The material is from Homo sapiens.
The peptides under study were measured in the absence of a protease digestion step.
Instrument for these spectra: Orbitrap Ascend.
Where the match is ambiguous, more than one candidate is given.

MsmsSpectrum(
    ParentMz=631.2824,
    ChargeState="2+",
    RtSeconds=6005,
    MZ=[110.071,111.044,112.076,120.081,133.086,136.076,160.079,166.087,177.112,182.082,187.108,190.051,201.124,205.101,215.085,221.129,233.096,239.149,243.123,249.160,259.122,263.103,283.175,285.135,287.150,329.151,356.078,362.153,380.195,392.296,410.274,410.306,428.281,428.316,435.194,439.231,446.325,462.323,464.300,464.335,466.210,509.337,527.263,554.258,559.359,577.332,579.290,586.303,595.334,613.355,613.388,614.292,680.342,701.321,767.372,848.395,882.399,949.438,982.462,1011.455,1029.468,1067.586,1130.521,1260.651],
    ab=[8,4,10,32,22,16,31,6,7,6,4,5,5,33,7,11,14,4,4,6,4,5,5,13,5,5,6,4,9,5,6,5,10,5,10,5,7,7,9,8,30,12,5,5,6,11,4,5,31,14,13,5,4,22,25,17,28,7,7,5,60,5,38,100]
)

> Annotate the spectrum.
y(1) +Y: 182.082
y(2) +F: 329.151
y(3) +H: 466.210
y(4) +I: 579.290
y(5) +T: 680.342
y(6) +S: 767.372
y(7) +D: 882.399
y(8) +F: 1029.468
y(9) +T: 1130.521
b(2) +MT: 233.096
y(8)-H2O: 1011.455
b(2)-H2O: 215.085
b(3)-H2O: 362.153
a(2): 205.101
internal STIH: 439.231
immonium H: 110.071
immonium F: 120.081
immonium Y: 136.076

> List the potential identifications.
MTFDSTIHFY (prob. 0.99)

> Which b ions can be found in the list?
b2.